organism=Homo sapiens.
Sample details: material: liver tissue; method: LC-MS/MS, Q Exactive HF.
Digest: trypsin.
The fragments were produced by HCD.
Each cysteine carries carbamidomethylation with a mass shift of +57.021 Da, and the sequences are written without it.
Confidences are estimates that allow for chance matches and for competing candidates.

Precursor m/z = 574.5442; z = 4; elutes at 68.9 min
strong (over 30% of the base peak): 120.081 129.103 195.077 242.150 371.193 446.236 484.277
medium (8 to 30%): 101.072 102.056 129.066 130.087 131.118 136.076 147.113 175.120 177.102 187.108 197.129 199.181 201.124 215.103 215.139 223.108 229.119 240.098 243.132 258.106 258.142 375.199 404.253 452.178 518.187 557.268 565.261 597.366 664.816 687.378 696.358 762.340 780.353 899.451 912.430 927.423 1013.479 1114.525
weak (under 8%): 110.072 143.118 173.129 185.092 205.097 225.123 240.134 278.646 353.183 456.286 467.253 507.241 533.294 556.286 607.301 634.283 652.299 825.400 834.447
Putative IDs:
#1 IQEIIEQLDVTTSEYEKEK [very high]
Mods: none
Precursor mass error: -2.3 ppm
Intensity explained: 40%
Cleavages seen: 14 of 18
From protein: 60 kDa heat shock protein, mitochondrial (HSPD1, P10809)
Position in protein: 371-389
Measured neutral mass: 2294.148 Da
Order not shown by the fragments: I1-Q2, E6-L8, K17-E18
Fragment matches:
  101.072 imm(Q)
  102.056 imm(E)
  129.103 y1-H2O
  130.087 y1-NH3
  136.076 imm(Y)
  147.113 y1
  225.123 b2-NH3
  242.150 b2
  258.142 y2-H2O
  353.183 b3-H2O
  371.193 b3
  404.253 y3
  467.253 b4-NH3
  484.277 b4
  507.241 y8++
  533.294 y4
  597.366 b5
  607.301 y10++
  664.816 y11++
  696.358 y5
  825.400 y6
  912.430 y7
  1013.479 y8
  1114.525 y9